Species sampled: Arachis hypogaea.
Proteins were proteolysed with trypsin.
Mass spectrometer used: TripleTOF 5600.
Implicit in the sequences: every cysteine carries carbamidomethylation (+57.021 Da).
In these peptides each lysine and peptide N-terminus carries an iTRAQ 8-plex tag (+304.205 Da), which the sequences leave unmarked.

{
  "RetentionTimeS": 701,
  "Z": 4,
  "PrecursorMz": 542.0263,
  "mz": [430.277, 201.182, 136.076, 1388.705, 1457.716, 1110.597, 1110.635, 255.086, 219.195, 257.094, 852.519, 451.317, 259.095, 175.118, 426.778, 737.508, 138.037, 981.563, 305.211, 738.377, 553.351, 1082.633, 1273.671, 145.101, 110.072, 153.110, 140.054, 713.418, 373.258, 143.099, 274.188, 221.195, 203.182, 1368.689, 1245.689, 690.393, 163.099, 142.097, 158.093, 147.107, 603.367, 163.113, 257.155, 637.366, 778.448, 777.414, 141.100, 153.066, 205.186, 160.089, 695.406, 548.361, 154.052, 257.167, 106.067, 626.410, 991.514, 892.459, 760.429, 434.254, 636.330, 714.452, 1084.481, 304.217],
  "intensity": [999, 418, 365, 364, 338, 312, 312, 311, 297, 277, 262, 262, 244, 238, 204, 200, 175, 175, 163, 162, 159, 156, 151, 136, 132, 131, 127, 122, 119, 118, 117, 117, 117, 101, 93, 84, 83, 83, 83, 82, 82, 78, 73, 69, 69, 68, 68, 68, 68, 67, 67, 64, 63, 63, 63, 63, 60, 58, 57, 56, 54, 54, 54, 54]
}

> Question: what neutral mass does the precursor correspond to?
First m/z − 1.00728, then × 4: 2164.076 Da.

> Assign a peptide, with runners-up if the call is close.
KDEEYDSM[+15.9949]LGVVR - very strong, 99%

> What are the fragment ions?
Imm-Y 136.076, y_1-NH3 158.093, y_1 175.118, y_2 274.188, whole tag 305.211, y_3 373.258, b_2 2+ 426.778, y_4 430.277, y_6 690.393, b_1 737.508, b_7 2+ 738.377, y_7 777.414, y_8 892.459, b_3 981.563, y_9-CH4SO 991.514, a_4 1082.633, b_4 1110.635, a_5 1245.689, b_5 1273.671, b_6 1388.705, b_7-H2O 1457.716

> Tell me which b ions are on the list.
b1, b2, b3, b4, b5, b6 and b7.

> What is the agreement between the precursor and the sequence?
Taking 542.0397 as the calculated m/z, the error equals -24.7 ppm.

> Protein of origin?
Gamma carbonic anhydrase 1 (Ahy_B06g086132, A0A444YWV3), residues 238 to 250.

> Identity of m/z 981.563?
The ion observed at m/z 981.563 is b_3. It represents the first 3 residues (KDE), charge 1+.